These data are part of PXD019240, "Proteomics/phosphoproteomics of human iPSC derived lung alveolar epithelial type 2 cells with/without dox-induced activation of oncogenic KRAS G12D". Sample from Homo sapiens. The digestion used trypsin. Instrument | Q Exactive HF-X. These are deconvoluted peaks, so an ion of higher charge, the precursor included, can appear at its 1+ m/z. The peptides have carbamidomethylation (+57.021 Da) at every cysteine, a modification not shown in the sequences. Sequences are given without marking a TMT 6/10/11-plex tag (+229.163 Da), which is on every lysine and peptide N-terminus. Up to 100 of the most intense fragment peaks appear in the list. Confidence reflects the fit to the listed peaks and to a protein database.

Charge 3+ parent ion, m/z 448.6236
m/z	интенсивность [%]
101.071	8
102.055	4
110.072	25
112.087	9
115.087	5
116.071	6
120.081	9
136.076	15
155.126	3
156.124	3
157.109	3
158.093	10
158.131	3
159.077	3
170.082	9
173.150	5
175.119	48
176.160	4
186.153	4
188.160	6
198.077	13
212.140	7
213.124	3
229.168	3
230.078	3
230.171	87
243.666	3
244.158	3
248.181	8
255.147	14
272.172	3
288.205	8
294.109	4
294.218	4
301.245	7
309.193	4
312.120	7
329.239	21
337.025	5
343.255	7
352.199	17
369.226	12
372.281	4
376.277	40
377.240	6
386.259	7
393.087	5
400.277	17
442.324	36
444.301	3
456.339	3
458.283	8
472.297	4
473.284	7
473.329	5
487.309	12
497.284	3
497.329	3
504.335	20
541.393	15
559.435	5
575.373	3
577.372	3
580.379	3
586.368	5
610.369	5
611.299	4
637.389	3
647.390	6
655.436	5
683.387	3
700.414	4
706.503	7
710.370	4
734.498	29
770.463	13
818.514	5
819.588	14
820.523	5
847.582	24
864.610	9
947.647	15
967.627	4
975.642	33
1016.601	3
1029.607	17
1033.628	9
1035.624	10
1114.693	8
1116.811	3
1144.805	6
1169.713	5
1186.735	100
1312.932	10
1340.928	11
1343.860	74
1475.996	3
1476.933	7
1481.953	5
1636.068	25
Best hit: FKIQPPR, probability 99%
Precursor mass error: -0.1 ppm; Bond coverage: 6 of 6; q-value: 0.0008
Peak identities:
m/z 101.071: Q immonium
m/z 112.087: R-NH3 immonium
m/z 120.081: F immonium
m/z 157.109: y1-H2O+
m/z 158.093: y1-NH3+
m/z 175.119: y1+
m/z 230.171: whole tag
m/z 255.147: y2-NH3+
m/z 272.172: y2+
m/z 352.199: y3-NH3+
m/z 369.226: y3+
m/z 377.240: b1+
m/z 497.284: y4+
m/z 610.369: y5+
m/z 706.503: a2+
m/z 734.498: b2+
m/z 819.588: a3+
m/z 847.582: b3+
m/z 947.647: a4+
m/z 967.627: y6+
m/z 975.642: b4+
m/z 1343.860: p+